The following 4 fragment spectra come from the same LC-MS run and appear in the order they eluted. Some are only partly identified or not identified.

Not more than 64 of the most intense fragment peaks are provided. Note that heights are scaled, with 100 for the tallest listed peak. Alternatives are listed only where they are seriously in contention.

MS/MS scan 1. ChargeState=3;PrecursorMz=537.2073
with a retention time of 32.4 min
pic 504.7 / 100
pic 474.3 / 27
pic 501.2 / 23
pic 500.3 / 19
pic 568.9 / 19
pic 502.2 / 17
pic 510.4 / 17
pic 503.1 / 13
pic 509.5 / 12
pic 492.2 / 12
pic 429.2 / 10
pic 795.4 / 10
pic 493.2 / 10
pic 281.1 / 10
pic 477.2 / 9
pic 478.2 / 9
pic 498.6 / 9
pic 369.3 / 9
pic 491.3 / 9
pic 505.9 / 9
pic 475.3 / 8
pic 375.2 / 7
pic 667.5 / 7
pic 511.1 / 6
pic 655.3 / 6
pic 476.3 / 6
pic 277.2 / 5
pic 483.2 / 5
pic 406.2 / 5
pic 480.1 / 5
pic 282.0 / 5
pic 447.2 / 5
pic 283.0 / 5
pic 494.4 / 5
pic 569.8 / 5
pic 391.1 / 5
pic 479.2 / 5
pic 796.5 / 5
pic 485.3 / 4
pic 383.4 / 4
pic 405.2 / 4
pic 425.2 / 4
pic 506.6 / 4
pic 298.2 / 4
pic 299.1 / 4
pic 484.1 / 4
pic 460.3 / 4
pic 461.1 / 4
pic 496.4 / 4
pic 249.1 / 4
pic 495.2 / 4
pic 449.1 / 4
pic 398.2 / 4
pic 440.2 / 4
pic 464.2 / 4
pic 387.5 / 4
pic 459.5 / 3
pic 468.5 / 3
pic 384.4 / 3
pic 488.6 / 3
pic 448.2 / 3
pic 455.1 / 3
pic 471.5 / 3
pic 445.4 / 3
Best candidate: HADAEMT(+79.97)GY(+79.97)VVTR
Confidence in the match: good
Competing matches: nothing close
Modifications: phosphorylation on T7 and phosphorylation on Y9; Theoretical neutral mass: 1608.6045 Da; Intensity explained: 33%
Peaks accounted for:
pic 504.7 / 100 prec-H3PO4^3+
pic 474.3 / 27 y4
pic 501.2 / 23 ?
pic 500.3 / 19 ?
pic 568.9 / 19 b9^2+
pic 502.2 / 17 ?
pic 510.4 / 17 ?
pic 503.1 / 13 ?
pic 509.5 / 12 ?
pic 492.2 / 12 ?
pic 429.2 / 10 y7-H3PO4^2+
pic 795.4 / 10 ?
pic 493.2 / 10 ?
pic 281.1 / 10 ?
pic 477.2 / 9 ?
pic 478.2 / 9 ?
pic 498.6 / 9 ?
pic 369.3 / 9 ?
pic 491.3 / 9 ?
pic 505.9 / 9 ?
pic 475.3 / 8 y4 iso1
pic 375.2 / 7 y3
pic 667.5 / 7 ?
pic 511.1 / 6 ?
pic 655.3 / 6 b6
pic 476.3 / 6 ?
pic 277.2 / 5 ?
pic 483.2 / 5 ?
pic 406.2 / 5 ?
pic 480.1 / 5 ?
pic 282.0 / 5 ?
pic 447.2 / 5 ?
pic 283.0 / 5 ?
pic 494.4 / 5 ?
pic 569.8 / 5 ?
pic 391.1 / 5 ?
pic 479.2 / 5 ?
pic 796.5 / 5 ?
pic 485.3 / 4 ?
pic 383.4 / 4 ?
pic 405.2 / 4 ?
pic 425.2 / 4 ?
pic 506.6 / 4 ?
pic 298.2 / 4 ?
pic 299.1 / 4 ?
pic 484.1 / 4 ?
pic 460.3 / 4 ?
pic 461.1 / 4 ?
pic 496.4 / 4 ?
pic 249.1 / 4 ?
pic 495.2 / 4 ?
pic 449.1 / 4 ?
pic 398.2 / 4 b8-H3PO4^2+
pic 440.2 / 4 ?
pic 464.2 / 4 ?
pic 387.5 / 4 ?
pic 459.5 / 3 ?
pic 468.5 / 3 ?
pic 384.4 / 3 ?
pic 488.6 / 3 ?
pic 448.2 / 3 ?
pic 455.1 / 3 ?
pic 471.5 / 3 ?
pic 445.4 / 3 ?

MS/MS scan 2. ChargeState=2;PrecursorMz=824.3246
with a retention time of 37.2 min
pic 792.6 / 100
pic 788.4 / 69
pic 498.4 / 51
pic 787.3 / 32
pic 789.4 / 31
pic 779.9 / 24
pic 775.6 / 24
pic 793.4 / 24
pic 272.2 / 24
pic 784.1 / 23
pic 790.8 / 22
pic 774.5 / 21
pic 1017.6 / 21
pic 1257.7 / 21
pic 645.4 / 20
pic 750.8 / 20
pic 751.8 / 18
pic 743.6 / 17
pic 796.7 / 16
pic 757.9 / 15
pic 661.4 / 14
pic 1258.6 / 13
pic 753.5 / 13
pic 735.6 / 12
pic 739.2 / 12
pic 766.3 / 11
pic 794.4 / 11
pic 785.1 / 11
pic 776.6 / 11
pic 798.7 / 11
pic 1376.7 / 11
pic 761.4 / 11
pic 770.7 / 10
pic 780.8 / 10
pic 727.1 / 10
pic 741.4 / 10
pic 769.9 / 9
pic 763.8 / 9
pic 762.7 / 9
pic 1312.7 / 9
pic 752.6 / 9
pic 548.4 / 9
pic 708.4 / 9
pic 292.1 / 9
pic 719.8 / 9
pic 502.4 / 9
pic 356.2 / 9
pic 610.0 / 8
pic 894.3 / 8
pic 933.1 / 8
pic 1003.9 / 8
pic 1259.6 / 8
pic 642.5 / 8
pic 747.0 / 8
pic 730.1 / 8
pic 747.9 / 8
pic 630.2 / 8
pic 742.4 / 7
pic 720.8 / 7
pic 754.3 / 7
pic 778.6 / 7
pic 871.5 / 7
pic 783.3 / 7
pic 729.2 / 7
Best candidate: M(+15.99)PEQEY(+79.97)EFPEPR
Confidence in the match: firm
Competing matches: nothing close
Modifications: oxidation on M1 and phosphorylation on Y6; Theoretical neutral mass: 1646.6324 Da; Intensity explained: 17%
Peaks accounted for:
pic 792.6 / 100 ?
pic 788.4 / 69 ?
pic 498.4 / 51 y4
pic 787.3 / 32 ?
pic 789.4 / 31 ?
pic 779.9 / 24 ?
pic 775.6 / 24 ?
pic 793.4 / 24 ?
pic 272.2 / 24 y2
pic 784.1 / 23 ?
pic 790.8 / 22 ?
pic 774.5 / 21 y6
pic 1017.6 / 21 y7
pic 1257.7 / 21 ?
pic 645.4 / 20 y5
pic 750.8 / 20 y11^2+
pic 751.8 / 18 ?
pic 743.6 / 17 ?
pic 796.7 / 16 ?
pic 757.9 / 15 ?
pic 661.4 / 14 ?
pic 1258.6 / 13 ?
pic 753.5 / 13 ?
pic 735.6 / 12 ?
pic 739.2 / 12 ?
pic 766.3 / 11 ?
pic 794.4 / 11 ?
pic 785.1 / 11 ?
pic 776.6 / 11 ?
pic 798.7 / 11 ?
pic 1376.7 / 11 b10
pic 761.4 / 11 ?
pic 770.7 / 10 ?
pic 780.8 / 10 ?
pic 727.1 / 10 ?
pic 741.4 / 10 ?
pic 769.9 / 9 ?
pic 763.8 / 9 ?
pic 762.7 / 9 ?
pic 1312.7 / 9 ?
pic 752.6 / 9 ?
pic 548.4 / 9 ?
pic 708.4 / 9 ?
pic 292.1 / 9 ?
pic 719.8 / 9 ?
pic 502.4 / 9 ?
pic 356.2 / 9 b3-H2O
pic 610.0 / 8 ?
pic 894.3 / 8 ?
pic 933.1 / 8 ?
pic 1003.9 / 8 ?
pic 1259.6 / 8 ?
pic 642.5 / 8 ?
pic 747.0 / 8 ?
pic 730.1 / 8 ?
pic 747.9 / 8 ?
pic 630.2 / 8 ?
pic 742.4 / 7 ?
pic 720.8 / 7 ?
pic 754.3 / 7 ?
pic 778.6 / 7 ?
pic 871.5 / 7 ?
pic 783.3 / 7 ?
pic 729.2 / 7 ?

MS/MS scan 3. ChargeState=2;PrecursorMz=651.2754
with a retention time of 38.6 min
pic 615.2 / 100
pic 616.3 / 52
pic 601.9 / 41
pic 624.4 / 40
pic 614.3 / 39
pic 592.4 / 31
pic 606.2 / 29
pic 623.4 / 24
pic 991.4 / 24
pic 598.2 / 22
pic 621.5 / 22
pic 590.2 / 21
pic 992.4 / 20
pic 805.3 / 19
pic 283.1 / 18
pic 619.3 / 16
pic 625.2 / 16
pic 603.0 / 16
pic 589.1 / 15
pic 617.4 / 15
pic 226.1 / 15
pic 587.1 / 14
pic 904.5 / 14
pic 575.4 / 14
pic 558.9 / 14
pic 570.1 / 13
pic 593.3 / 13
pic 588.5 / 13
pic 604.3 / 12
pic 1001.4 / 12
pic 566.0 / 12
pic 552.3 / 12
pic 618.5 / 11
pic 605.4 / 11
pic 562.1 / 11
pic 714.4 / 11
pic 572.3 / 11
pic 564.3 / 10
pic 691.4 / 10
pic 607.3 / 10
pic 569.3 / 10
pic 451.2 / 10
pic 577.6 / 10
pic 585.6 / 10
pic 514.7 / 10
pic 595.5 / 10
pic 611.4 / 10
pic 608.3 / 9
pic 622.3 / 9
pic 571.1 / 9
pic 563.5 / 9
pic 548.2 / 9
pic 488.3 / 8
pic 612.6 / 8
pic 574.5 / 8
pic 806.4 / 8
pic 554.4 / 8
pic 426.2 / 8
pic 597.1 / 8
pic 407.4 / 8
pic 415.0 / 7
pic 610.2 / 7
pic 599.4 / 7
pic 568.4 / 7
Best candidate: FYSVNVDY(+79.97)SK
Confidence in the match: tentative
Competing matches: FYSVNVDYS(+79.97)K - tentative
Peaks accounted for for the first candidate:
pic 615.2 / 100 ?
pic 616.3 / 52 ?
pic 601.9 / 41 ?
pic 624.4 / 40 ?
pic 614.3 / 39 ?
pic 592.4 / 31 y4
pic 606.2 / 29 ?
pic 623.4 / 24 ?
pic 991.4 / 24 y8
pic 598.2 / 22 ?
pic 621.5 / 22 ?
pic 590.2 / 21 ?
pic 992.4 / 20 ?
pic 805.3 / 19 y6
pic 283.1 / 18 a2
pic 619.3 / 16 ?
pic 625.2 / 16 ?
pic 603.0 / 16 ?
pic 589.1 / 15 ?
pic 617.4 / 15 ?
pic 226.1 / 15 ?
pic 587.1 / 14 ?
pic 904.5 / 14 y7
pic 575.4 / 14 ?
pic 558.9 / 14 ?
pic 570.1 / 13 ?
pic 593.3 / 13 ?
pic 588.5 / 13 ?
pic 604.3 / 12 ?
pic 1001.4 / 12 ?
pic 566.0 / 12 ?
pic 552.3 / 12 ?
pic 618.5 / 11 ?
pic 605.4 / 11 ?
pic 562.1 / 11 ?
pic 714.4 / 11 ?
pic 572.3 / 11 ?
pic 564.3 / 10 ?
pic 691.4 / 10 y5
pic 607.3 / 10 ?
pic 569.3 / 10 ?
pic 451.2 / 10 ?
pic 577.6 / 10 ?
pic 585.6 / 10 ?
pic 514.7 / 10 ?
pic 595.5 / 10 ?
pic 611.4 / 10 b5
pic 608.3 / 9 ?
pic 622.3 / 9 ?
pic 571.1 / 9 ?
pic 563.5 / 9 ?
pic 548.2 / 9 ?
pic 488.3 / 8 ?
pic 612.6 / 8 ?
pic 574.5 / 8 ?
pic 806.4 / 8 y6 iso1
pic 554.4 / 8 ?
pic 426.2 / 8 ?
pic 597.1 / 8 ?
pic 407.4 / 8 ?
pic 415.0 / 7 ?
pic 610.2 / 7 ?
pic 599.4 / 7 ?
pic 568.4 / 7 ?

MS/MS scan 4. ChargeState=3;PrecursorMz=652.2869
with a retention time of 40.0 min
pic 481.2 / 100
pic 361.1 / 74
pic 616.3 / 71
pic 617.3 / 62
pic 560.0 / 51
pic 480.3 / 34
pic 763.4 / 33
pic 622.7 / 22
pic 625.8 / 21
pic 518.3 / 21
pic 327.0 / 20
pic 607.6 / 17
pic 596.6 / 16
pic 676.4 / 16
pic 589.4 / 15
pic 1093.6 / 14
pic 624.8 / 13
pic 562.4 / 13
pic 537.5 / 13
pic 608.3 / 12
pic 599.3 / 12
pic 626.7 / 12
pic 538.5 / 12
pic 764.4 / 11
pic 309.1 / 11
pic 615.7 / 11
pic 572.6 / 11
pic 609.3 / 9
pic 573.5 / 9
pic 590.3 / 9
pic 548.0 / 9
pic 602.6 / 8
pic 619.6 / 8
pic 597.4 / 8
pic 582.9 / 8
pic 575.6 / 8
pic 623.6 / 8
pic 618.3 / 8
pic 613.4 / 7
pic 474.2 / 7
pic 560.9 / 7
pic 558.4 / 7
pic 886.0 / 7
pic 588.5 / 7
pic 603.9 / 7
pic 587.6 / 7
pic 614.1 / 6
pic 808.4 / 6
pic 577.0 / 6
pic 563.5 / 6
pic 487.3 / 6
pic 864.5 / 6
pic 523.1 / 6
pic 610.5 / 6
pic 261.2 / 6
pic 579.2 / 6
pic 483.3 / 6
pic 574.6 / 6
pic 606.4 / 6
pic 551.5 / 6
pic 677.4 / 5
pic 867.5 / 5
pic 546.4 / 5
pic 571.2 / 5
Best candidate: NASTFEDVTQVSSAY(+79.97)QK
Confidence in the match: good
Competing matches: nothing close
Modifications: phosphorylation on Y15; Theoretical neutral mass: 1953.8357 Da; Intensity explained: 15%
Peaks accounted for:
pic 481.2 / 100 ?
pic 361.1 / 74 ?
pic 616.3 / 71 ?
pic 617.3 / 62 ?
pic 560.0 / 51 ?
pic 480.3 / 34 ?
pic 763.4 / 33 y6
pic 622.7 / 22 ?
pic 625.8 / 21 ?
pic 518.3 / 21 y3
pic 327.0 / 20 ?
pic 607.6 / 17 ?
pic 596.6 / 16 ?
pic 676.4 / 16 y5
pic 589.4 / 15 y4
pic 1093.6 / 14 b10
pic 624.8 / 13 ?
pic 562.4 / 13 ?
pic 537.5 / 13 y9-H2O^2+
pic 608.3 / 12 ?
pic 599.3 / 12 ?
pic 626.7 / 12 ?
pic 538.5 / 12 ?
pic 764.4 / 11 y6 iso1
pic 309.1 / 11 ?
pic 615.7 / 11 ?
pic 572.6 / 11 ?
pic 609.3 / 9 ?
pic 573.5 / 9 ?
pic 590.3 / 9 ?
pic 548.0 / 9 ?
pic 602.6 / 8 ?
pic 619.6 / 8 ?
pic 597.4 / 8 ?
pic 582.9 / 8 ?
pic 575.6 / 8 ?
pic 623.6 / 8 ?
pic 618.3 / 8 ?
pic 613.4 / 7 ?
pic 474.2 / 7 ?
pic 560.9 / 7 ?
pic 558.4 / 7 ?
pic 886.0 / 7 ?
pic 588.5 / 7 ?
pic 603.9 / 7 ?
pic 587.6 / 7 ?
pic 614.1 / 6 ?
pic 808.4 / 6 ?
pic 577.0 / 6 ?
pic 563.5 / 6 ?
pic 487.3 / 6 ?
pic 864.5 / 6 b8
pic 523.1 / 6 ?
pic 610.5 / 6 ?
pic 261.2 / 6 ?
pic 579.2 / 6 ?
pic 483.3 / 6 b9^2+
pic 574.6 / 6 ?
pic 606.4 / 6 ?
pic 551.5 / 6 ?
pic 677.4 / 5 y5 iso1
pic 867.5 / 5 ?
pic 546.4 / 5 y9^2+
pic 571.2 / 5 ?

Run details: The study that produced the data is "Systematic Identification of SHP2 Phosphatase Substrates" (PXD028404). The sample material stems from Homo sapiens. Conditions of this sample: strain: HEK293 SHP2 knockout; material: cells; genotype: wild-type SHP2; treatment: EGF; extract: global, PT66 phosphotyrosine antibody and PolyMAC enrichment. Cleaved with trypsin. The peptide ions were fragmented by CID; the mass spectrometer was LTQ Orbitrap Velos. Fragment m/z values are accurate only to about 0.5.